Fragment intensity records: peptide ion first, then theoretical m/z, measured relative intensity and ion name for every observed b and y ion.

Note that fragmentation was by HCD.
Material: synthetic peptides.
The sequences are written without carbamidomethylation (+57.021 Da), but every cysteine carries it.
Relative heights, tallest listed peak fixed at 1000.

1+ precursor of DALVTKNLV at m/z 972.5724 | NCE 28
187.071 → 110 = b2
300.155 → 1000 = b3
345.213 → 50 = y3
399.224 → 660 = b4
473.308 → 490 = y4
500.271 → 510 = b5
574.356 → 720 = y5
628.366 → 130 = b6
673.424 → 170 = y6
742.409 → 790 = b7
786.508 → 70 = y7
855.493 → 930 = b8
857.545 → 100 = y8

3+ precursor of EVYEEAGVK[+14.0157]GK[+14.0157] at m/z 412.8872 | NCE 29
161.128 → 30 = y1
218.150 → 100 = y2
229.118 → 60 = b2
258.679 → 90 = y5++
294.197 → 330 = y6++
358.719 → 550 = y7++
360.261 → 100 = y3
423.240 → 880 = y8++
459.329 → 30 = y4
504.772 → 1000 = y9++
516.350 → 260 = y5
554.306 → 30 = y10++
587.388 → 380 = y6
716.430 → 380 = y7
845.473 → 160 = y8

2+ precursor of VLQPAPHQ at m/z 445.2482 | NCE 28
147.076 → 30 = y1
213.160 → 280 = b2
226.616 → 10 = y4++
275.143 → 40 = y5++
284.135 → 110 = y2
339.172 → 10 = y6++
341.218 → 130 = b3
381.188 → 730 = y3
452.225 → 120 = y4
549.278 → 1000 = y5
677.337 → 20 = y6
790.421 → 30 = y7

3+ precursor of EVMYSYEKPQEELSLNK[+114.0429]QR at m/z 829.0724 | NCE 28
175.119 → 100 = y1
229.118 → 1000 = b2
303.178 → 90 = y2
360.159 → 420 = b3
430.241 → 130 = y6++
486.783 → 90 = y7++
545.315 → 160 = y3
659.358 → 550 = y4
728.381 → 320 = y11++
772.442 → 270 = y5
792.429 → 290 = y12++
856.950 → 210 = y13++
859.474 → 780 = y6
938.482 → 310 = y14++
972.559 → 310 = y7
981.998 → 1000 = y15++
1063.529 → 520 = y16++
1101.601 → 150 = y8
1129.050 → 530 = y17++
1455.755 → 520 = y11

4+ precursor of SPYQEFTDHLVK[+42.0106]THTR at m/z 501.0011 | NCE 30
175.119 → 60 = y1
185.092 → 390 = b2
276.167 → 70 = y2
345.202 → 190 = y8+++
348.155 → 60 = b3
392.227 → 200 = y6++
413.226 → 190 = y3
417.226 → 60 = y10+++
448.769 → 220 = y7++
466.249 → 200 = y11+++
514.273 → 350 = y4
517.299 → 280 = y8++
551.950 → 60 = y13+++
574.812 → 170 = y9++
605.257 → 60 = b5
606.304 → 420 = y14+++
625.336 → 220 = y10++
638.655 → 60 = y15+++
684.379 → 310 = y5
698.870 → 540 = y11++
763.392 → 1000 = y12++
783.447 → 330 = y6
827.421 → 220 = y13++
896.531 → 80 = y7

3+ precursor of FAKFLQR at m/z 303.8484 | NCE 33
175.119 → 870 = y1
219.113 → 10 = b2
303.178 → 280 = y2
346.216 → 40 = y5++
347.208 → 50 = b3
416.262 → 340 = y3
494.276 → 30 = b4
563.330 → 1000 = y4
691.425 → 40 = y5

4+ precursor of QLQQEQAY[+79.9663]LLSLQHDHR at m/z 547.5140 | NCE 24
175.119 → 40 = y1
242.150 → 40 = b2
282.635 → 30 = y4++
312.178 → 220 = y2
370.208 → 60 = b3
403.207 → 40 = y6++
446.723 → 550 = y7++
478.229 → 630 = y11+++
498.267 → 120 = b4
503.265 → 690 = y8++
520.915 → 120 = y12+++
559.807 → 620 = y9++
564.264 → 90 = y4
606.616 → 40 = y14+++
627.310 → 230 = b5
681.322 → 990 = y10++
716.840 → 1000 = y11++
755.368 → 110 = b6
780.870 → 110 = y12++
826.405 → 40 = b7
892.438 → 30 = y7
1069.435 → 40 = b8

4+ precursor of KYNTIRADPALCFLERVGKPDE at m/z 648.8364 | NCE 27
360.140 → 286 = y3
481.756 → 1000 = b8++
644.325 → 143 = y6
745.069 → 143 = b19+++
767.727 → 286 = y20+++
815.917 → 714 = y14++
822.081 → 571 = y21+++